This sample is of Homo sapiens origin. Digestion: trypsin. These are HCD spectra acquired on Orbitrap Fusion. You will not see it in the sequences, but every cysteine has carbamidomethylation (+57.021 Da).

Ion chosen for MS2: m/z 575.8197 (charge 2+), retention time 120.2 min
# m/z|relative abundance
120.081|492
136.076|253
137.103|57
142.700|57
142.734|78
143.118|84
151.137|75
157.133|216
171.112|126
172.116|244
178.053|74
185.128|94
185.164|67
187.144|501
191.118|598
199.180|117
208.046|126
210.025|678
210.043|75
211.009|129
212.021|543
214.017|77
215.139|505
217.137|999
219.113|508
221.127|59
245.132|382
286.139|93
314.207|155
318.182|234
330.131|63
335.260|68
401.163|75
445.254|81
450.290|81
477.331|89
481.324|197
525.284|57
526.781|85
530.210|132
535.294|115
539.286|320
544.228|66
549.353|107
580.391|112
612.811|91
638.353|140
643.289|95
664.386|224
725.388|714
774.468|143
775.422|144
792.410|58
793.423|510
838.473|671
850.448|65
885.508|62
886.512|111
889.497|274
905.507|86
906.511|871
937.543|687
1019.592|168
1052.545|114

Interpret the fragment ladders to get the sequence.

The precursor sits at m/z 575.8197 with charge 2+, so the neutral mass is 1149.625 Da.

Here is the y series, read from the C-terminus and starting from water plus a proton (19.018):
y1 151.137: +132.119 = K(+4.03)
y3 335.260: +184.123 = a gap that fits A + L/I (order open)
y4 450.290: +115.030 = D
y5 549.353: +99.063 = V
y6 664.386: +115.033 = D
y7 793.423: +129.037 = E
y8 906.511: +113.088 = L/I
y9 1019.592: +113.081 = L/I
The gap from the last y ion to the whole peptide (MH+) is 131.04, which corresponds to M

Result: MLLEDVD<gap 184.123>K[Label:2H(4)], incomplete where a mass is shown. I and L are not distinguished.

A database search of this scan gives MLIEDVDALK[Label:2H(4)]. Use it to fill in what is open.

AL weighs 184.121, for the gap of 184.123.
The peptide's calculated mass is 1149.625 Da.

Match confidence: 0.99
Interpreted peaks: [(217.137, "a2"), (906.511, "y8"), (793.423, "y7"), (245.132, "b2"), (664.386, "y6"), (1019.592, "y9"), (775.422, "y7-18"), (549.353, "y5"), (286.139, "VDA internal"), (450.290, "y4"), (151.137, "y1"), (335.260, "y3"), (330.131, "DVD internal")]